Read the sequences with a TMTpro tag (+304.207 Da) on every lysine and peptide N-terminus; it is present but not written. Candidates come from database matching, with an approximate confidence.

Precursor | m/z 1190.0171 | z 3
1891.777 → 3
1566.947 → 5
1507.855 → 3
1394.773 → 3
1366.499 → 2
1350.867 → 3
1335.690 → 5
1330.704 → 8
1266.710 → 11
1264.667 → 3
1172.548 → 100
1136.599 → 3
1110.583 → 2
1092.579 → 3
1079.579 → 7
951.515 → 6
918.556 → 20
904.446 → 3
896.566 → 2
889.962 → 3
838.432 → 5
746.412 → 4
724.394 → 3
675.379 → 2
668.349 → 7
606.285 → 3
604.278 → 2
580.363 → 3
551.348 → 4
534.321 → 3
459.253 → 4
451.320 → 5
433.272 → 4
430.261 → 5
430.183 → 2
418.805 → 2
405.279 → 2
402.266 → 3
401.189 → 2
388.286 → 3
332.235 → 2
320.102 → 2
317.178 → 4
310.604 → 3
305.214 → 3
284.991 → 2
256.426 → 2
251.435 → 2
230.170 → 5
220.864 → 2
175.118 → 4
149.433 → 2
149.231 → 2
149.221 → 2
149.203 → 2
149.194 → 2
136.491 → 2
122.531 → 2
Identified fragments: 451.32: y1 +K, 580.36: y2 +E, 918.56: y5 +PQL, 1350.87: y6 +K, 896.57: y10++, 433.27: b1 +Q, 534.32: b2 +T, 724.39: b3 +W[Trp->Kynurenin], 838.43: b4 +N, 951.52: b5 +L, 1079.58: b6 +Q, 1136.60: b7 +G, 1264.67: b8 +Q, 1335.69: b9 +A, 405.28: a1, 305.21: whole tag
Interpretation: QTW[Trp->Kynurenin]NLQGQALEQAIISQKPQLEK [fairly high, 90%]
Mods: oxidation to kynurenine on W3; Chemical formula: C140[13C]21H266N36[15N]6O47; Monoisotopic mass: 3567.0242 Da; Error: +1.5 ppm; Matched intensity: 25%; Bonds covered: 14 of 22; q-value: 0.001; Species: Mus musculus; Neutral mass: 3567.029 Da; Residues the ladder does not order: L10-A13, I14-Q17, P19-L21

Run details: Taxon: Mus musculus. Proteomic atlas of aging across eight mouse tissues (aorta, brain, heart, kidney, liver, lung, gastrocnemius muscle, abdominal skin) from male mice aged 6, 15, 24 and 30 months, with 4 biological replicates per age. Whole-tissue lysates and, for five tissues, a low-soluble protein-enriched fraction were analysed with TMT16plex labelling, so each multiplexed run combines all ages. Sample conditions: strain: C57BL/6J; genotype: wild type; mixed in run: ages 6, 15, 24 and 30 months. The proteins were cleaved with trypsin. MS used: Orbitrap Fusion Lumos.